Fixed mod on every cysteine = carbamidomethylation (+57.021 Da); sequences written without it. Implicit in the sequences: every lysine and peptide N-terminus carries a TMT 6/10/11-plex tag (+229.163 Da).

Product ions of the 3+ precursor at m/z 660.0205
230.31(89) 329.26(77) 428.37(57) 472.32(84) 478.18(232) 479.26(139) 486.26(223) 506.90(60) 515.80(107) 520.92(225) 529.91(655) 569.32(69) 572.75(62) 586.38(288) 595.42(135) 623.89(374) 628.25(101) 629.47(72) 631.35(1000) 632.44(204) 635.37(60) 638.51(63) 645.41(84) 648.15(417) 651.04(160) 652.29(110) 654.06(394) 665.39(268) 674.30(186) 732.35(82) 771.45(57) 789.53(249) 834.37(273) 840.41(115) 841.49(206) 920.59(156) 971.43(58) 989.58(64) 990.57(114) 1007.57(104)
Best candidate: IEYAQHSMGTPSAK
Match confidence: near certain
Alternative assignments: -
Modifications: only the fixed ones
Elemental formula: C81[13C]8H142N20[15N]2O26S
Mass error: +0.1 ppm
Matched intensity: 71%
Bonds covered: 8 of 13
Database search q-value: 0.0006
Protein: RNA-binding protein with multiple splicing 2 (PAPYR_6938, A0ABQ8UIN8)
Species: Paratrimastix pyriformis
Residues the ladder does not order: I1-E2, A4-Q5, P11-K14
Assigned peaks:
230.31(89)(?) 329.26(77)(?) 428.37(57)(?) 472.32(84)(b(2)) 478.18(232)(?) 479.26(139)(?) 486.26(223)(b(6)++) 506.90(60)(?) 515.80(107)(?) 520.92(225)(b(7)-H2O++) 529.91(655)(b(7)++) 569.32(69)(?) 572.75(62)(y(9)++) 586.38(288)(b(8)-H2O++) 595.42(135)(b(8)++) 623.89(374)(b(9)++) 628.25(101)(?) 629.47(72)(?) 631.35(1000)(y(4)) 632.44(204)(y(4) iso1) 635.37(60)(b(3)) 638.51(63)(?) 645.41(84)(?) 648.15(417)(?) 651.04(160)(?) 652.29(110)(?) 654.06(394)(precursor-H2O+++) 665.39(268)(b(10)-H2O++) 674.30(186)(b(10)++) 732.35(82)(y(5)) 771.45(57)(y(6)-H2O) 789.53(249)(y(6)) 834.37(273)(b(5)) 840.41(115)(?) 841.49(206)(?) 920.59(156)(y(7)) 971.43(58)(b(6)) 989.58(64)(y(8)-H2O) 990.57(114)(y(8)-NH3) 1007.57(104)(y(8))

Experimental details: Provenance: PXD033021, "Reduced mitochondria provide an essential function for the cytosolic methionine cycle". Sampled organism(s): Paratrimastix pyriformis. Sample details: material: cells; tmt channels: differential centrifugation subcellular fractions (LOPIT). The sample was digested using trypsin. Instrument: Orbitrap Fusion (fragmentation by CID). Expect fragment mass errors of up to 0.5 m/z.